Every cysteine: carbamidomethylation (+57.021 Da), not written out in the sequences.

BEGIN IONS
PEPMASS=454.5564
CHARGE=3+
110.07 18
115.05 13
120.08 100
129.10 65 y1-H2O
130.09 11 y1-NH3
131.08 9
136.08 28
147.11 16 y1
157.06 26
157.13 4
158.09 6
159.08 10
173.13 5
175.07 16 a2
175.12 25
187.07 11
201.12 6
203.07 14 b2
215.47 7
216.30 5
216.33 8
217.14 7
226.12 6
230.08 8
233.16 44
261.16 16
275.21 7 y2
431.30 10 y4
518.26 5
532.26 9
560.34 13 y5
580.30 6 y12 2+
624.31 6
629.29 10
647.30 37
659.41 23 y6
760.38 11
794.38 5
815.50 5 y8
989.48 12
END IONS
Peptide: SDGGDDGVVEGVKK, probability 99%
Mods: none | Elemental formula: C55H92N16O24 | Monoisotopic mass: 1360.6470 Da | Error: +0.2 ppm | Share of listed intensity explained: 29% | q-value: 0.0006 | Precursor neutral mass: 1360.647 Da | Termini: one end was not made by the enzyme

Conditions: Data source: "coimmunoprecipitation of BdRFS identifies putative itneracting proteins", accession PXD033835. Source organism: Brachypodium distachyon. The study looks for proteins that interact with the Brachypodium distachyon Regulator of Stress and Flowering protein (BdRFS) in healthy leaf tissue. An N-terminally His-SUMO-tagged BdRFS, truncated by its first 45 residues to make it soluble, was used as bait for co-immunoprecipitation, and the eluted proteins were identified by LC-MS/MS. Sample details: material: leaf; health: healthy; extract: co-immunoprecipitation eluate, in-gel trypsin digest. Cleaved with trypsin. Acquisition instrument: Q Exactive HF. The software merged each recognised isotope cluster into one peak at charge 1.